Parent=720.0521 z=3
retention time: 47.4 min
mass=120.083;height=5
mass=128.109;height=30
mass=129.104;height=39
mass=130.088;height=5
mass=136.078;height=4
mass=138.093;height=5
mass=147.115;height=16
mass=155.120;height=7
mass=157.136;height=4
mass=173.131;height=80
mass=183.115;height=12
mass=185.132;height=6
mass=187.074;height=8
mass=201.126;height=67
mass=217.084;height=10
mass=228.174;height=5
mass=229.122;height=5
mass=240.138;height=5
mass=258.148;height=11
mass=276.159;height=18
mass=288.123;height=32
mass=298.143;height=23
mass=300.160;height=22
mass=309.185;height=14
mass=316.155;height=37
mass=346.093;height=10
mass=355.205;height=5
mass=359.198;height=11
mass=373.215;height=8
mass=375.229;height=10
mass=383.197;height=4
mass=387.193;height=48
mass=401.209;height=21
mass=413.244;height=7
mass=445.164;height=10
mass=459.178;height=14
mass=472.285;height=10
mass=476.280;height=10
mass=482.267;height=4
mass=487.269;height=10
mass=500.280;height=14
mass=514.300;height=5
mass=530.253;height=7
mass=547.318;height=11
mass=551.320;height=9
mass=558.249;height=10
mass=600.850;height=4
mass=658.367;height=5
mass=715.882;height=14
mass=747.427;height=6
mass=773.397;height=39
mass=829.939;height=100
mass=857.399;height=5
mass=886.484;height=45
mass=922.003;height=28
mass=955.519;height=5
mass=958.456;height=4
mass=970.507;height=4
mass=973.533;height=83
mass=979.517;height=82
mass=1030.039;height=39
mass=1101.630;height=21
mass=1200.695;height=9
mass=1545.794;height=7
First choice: VTDAILDDDVKPESIATVEK
Match confidence: 99%
Modified residues: none
Molecular formula: C93H156N22O36
Precursor error: +13.5 ppm
Share of listed intensity explained: 92%
Cleavages seen: 17 of 19
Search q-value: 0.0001
Observed mass: 2157.134 Da
Stretches of unproven order: P12-E13, S14-I15
What each peak is: 129.104 is y1-H2O | 130.088 is y1-NH3 | 147.115 is y1 | 157.136 is internal AI-CO | 173.131 is a2 | 183.115 is b2-H2O | 185.132 is internal AI | 187.074 is internal DA | 201.126 is b2 | 217.084 is internal TD | 228.174 is internal VK | 229.122 is internal LD | 258.148 is y2-H2O | 276.159 is y2 | 288.123 is internal TDA | 298.143 is b3-H2O | 300.160 is internal DAI | 316.155 is b3 | 346.093 is internal DDD | 355.205 is internal KPE | 359.198 is a4 | 373.215 is internal SIAT | 375.229 is y3 | 387.193 is b4 | 401.209 is internal TDAI | 413.244 is internal DAIL | 445.164 is internal DDDV | 459.178 is internal LDDD | 472.285 is a5 | 476.280 is y4 | 482.267 is b5-H2O | 487.269 is y9++ | 500.280 is b5 | 547.318 is y5 | 551.320 is y10++ | 600.850 is y11++ | 658.367 is y12++ | 715.882 is y13++ | 747.427 is y7 | 773.397 is y14++ | 829.939 is y15++ | 886.484 is y16++ | 922.003 is y17++ | 955.519 is y9-H2O | 958.456 is b9 | 970.507 is y18-H2O++ | 973.533 is y9 | 979.517 is y18++ | 1030.039 is y19++ | 1101.630 is y10 | 1200.695 is y11 | 1545.794 is y14

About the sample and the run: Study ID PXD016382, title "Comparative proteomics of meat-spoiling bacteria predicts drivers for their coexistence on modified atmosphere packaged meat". Sample details: material: bacterial cells; medium: meat simulation medium; time: exponential growth phase. Digestion: trypsin. Precursors were fragmented using HCD; instrument: Q Exactive HF-X.